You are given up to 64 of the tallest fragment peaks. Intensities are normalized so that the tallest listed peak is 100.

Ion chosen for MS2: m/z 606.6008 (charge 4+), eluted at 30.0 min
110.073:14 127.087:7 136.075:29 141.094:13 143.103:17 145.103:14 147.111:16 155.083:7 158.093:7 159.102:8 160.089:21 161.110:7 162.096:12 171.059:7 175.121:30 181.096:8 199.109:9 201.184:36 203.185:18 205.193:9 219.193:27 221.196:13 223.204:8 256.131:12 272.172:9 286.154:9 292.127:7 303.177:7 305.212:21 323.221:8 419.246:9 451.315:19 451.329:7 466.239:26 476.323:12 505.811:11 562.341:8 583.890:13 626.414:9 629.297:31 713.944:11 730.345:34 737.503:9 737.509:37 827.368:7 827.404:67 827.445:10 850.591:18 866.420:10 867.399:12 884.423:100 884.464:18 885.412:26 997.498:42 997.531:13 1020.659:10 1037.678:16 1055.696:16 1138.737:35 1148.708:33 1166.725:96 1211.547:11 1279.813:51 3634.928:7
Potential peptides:
* (itraq8)-K(itraq8)ITSQIFIGPTYYQR, 99%
Calculated monoisotopic mass: 2422.3834 Da
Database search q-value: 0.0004
Observed mass: 2422.374 Da
Identified fragments:
| m/z | ion |
|---|---|
| 136.08 | imm(Y) |
| 158.09 | y1-NH3 |
| 175.12 | y1 |
| 286.15 | y2-NH3 |
| 292.13 | internal-YQ |
| 303.18 | y2 |
| 305.21 | intact tag |
| 466.24 | y3 |
| 476.32 | b3^2+ |
| 629.30 | y4 |
| 713.94 | b7^2+ |
| 730.35 | y5 |
| 737.51 | b1 |
| 827.40 | y6 |
| 850.59 | b2 |
| 866.42 | y7-H2O |
| 867.40 | y7-NH3 |
| 884.42 | y7 |
| 997.50 | y8 |
| 1020.66 | b4-H2O |
| 1138.74 | a5 |
| 1148.71 | b5-H2O |
| 1166.73 | b5 |
| 1279.81 | b6 |

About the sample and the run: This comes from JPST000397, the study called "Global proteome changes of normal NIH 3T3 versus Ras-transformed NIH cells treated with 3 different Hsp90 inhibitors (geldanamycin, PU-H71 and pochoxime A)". organism=Mus musculus. Conditions of this sample: material: cultured fibroblast cells; time: 24 h treatment; medium: DMEM with 10% fetal bovine serum; mixed in run: normal NIH-3T3 and Ras-transformed NIH-3T3 cells treated with vehicle (DMSO), geldanamycin, PU-H71 or pochoxime A. Cleaved with trypsin. MS instrument: TripleTOF 5600.